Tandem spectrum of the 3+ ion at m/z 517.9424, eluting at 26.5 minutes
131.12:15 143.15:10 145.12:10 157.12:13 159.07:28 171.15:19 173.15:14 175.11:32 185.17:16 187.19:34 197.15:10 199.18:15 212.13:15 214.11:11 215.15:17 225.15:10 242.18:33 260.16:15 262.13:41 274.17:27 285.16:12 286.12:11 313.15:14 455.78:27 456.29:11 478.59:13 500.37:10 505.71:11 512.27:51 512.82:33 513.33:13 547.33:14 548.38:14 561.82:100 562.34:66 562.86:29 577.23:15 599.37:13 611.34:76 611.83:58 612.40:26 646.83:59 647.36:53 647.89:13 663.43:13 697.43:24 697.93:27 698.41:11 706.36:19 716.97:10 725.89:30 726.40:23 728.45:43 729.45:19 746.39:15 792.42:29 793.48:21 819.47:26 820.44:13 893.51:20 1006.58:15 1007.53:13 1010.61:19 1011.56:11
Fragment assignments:
175.11,y1
262.13,y2
547.33,y4
274.17,y4²⁺
455.78,y7²⁺
561.82,y9²⁺
611.34,y10²⁺
646.83,y11²⁺
697.43,y12²⁺
725.89,y13²⁺
159.07,b2
260.16,b3
157.12,y1-H2O
746.39,y6-NH3
242.18,b3-H2O
131.12,a2
Suggested sequence: TGTAVVLFTDRESR - confident
PTMs: none
Formula: C66H110N20O23
Precursor mass error: +0.1 ppm
Matched intensity: 36%
Cleavages seen: 9 of 13
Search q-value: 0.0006
Protein match: RNA helicase (CHLRE_17g727700v5, A0A2K3CQR4)
Residues: 432-445
Taxon: Chlamydomonas reinhardtii
Measured neutral mass: 1550.805 Da

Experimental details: The material is from Chlamydomonas reinhardtii. Cryo-ground cells, digitonin solubilization, anti-FLAG magnetic bead pull-down with 3xFLAG peptide elution, short SDS-PAGE, in-gel trypsin digestion; nanoLC C18 30-min gradient, Orbitrap Fusion Lumos DDA positive mode, HCD ion-trap MS2. The sample was digested using trypsin. Run on Orbitrap Fusion Lumos. Fragment m/z values are accurate only to about 0.5.